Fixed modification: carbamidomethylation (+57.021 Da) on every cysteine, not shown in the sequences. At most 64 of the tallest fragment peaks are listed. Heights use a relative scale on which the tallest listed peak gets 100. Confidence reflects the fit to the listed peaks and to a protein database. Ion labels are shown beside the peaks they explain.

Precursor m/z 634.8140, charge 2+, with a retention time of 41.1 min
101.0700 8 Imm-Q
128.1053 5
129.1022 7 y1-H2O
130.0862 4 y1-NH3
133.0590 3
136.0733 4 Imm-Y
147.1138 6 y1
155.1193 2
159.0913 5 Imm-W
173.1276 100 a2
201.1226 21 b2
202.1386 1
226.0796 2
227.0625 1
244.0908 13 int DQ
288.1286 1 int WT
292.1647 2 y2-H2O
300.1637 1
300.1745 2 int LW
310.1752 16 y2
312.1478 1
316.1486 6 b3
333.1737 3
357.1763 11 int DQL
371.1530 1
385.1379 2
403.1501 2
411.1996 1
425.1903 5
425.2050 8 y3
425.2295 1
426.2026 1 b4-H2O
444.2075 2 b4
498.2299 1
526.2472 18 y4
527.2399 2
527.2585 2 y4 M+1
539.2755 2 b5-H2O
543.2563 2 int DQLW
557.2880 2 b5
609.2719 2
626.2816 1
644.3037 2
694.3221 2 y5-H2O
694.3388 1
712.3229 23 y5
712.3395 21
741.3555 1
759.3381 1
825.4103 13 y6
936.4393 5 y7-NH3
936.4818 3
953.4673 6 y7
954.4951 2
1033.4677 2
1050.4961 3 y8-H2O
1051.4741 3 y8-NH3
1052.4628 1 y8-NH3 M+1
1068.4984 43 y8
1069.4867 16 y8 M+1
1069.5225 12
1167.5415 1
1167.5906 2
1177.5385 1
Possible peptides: {"TVDQLWTDYK": "99%"}
Calculated mass: 1267.6085 Da
Mass error: +3.9 ppm
Explained intensity: 80%
Bond coverage: 8 of 9
Order not shown by the fragments: T1-V2

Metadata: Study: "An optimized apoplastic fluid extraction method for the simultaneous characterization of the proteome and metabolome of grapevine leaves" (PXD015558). Sampled organism(s): Vitis vinifera. Sample details: material: leaf apoplastic fluid; extract: apoplastic proteins, methanol/ammonium acetate precipitated, in-gel trypsin digest. Cleavage enzyme: trypsin. Run on TripleTOF 6600.